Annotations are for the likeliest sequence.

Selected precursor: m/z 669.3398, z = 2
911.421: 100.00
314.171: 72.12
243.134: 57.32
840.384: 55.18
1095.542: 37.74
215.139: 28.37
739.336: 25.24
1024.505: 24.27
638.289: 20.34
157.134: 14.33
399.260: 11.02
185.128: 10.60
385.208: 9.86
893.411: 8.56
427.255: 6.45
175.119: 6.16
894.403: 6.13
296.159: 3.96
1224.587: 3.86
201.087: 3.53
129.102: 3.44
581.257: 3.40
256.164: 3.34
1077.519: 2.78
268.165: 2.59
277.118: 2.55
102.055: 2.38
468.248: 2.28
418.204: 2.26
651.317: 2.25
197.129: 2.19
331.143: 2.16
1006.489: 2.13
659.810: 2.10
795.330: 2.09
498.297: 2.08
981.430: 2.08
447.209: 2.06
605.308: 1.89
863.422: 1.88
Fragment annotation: 175.119 (y1); 418.204 (y3); 638.289 (y5); 739.336 (y6); 840.384 (y7); 911.421 (y8); 1024.505 (y9); 1095.542 (y10); 1224.587 (y11); 243.134 (b2); 314.171 (b3); 427.255 (b4); 498.297 (b5); 893.411 (y8-H2O); 894.403 (y8-NH3); 447.209 (y8-H2O²⁺); 1006.489 (y9-H2O); 296.159 (b3-H2O); 215.139 (a2); 399.260 (a4); 157.134 (internal-AI-CO); 185.128 (internal-AI); 201.087 (internal-EA); 256.164 (internal-AIA); 385.208 (internal-EAIA); 102.055 (imm(E))
Sequence: LEAIATTGYNER
Confidence: 0.99
Chemical formula: C57H92N16O21
Calculated monoisotopic mass: 1336.6623 Da
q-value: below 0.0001

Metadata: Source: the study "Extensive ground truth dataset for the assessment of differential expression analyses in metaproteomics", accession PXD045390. The proteins had been digested by trypsin. Measured on Orbitrap Exploris 480 (HCD).